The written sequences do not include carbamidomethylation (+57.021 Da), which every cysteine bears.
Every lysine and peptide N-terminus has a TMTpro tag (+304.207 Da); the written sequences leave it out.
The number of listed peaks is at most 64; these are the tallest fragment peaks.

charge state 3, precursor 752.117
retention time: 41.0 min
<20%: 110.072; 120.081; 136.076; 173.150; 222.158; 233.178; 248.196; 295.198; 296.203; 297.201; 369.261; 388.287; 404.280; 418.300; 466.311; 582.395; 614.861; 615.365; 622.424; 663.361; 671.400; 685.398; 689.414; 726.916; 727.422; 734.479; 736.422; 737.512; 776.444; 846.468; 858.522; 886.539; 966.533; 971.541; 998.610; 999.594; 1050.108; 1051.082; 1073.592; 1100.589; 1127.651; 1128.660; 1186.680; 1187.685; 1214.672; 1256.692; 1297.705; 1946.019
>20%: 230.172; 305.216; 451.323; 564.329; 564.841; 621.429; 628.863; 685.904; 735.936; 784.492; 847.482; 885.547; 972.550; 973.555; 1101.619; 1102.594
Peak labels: 451.323 y1 +K | 621.429 y3 +GL | 784.492 y4 +Y | 885.547 y5 +T | 998.610 y6 +I | 737.512 b1 +K | 369.261 b1++ | 1127.651 b4 +FQD | 564.329 b4++ | 1256.692 b5 +E | 628.863 b5++ | 685.398 b6++ +I | 735.936 b7++ +T | 726.916 b7-H2O++ | 727.422 b7-NH3++ | 120.081 immonium F | 136.076 immonium Y | 305.216 whole tag | 685.904 b6++ isotope | 1128.660 b4 isotope
Peptide candidates:
1. KFQDEITYGLK, probability 0.99
PTMs: only the fixed ones; Monoisotopic mass: 2253.3191 Da; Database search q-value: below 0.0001; Taxon: Mus musculus; Neutral mass: 2253.329 Da

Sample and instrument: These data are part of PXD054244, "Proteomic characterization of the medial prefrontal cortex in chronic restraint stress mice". Species sampled: Mus musculus. Conditions of this sample: material: medial prefrontal cortex. Proteins were subjected to digestion with trypsin. Acquisition instrument: Orbitrap Fusion Lumos.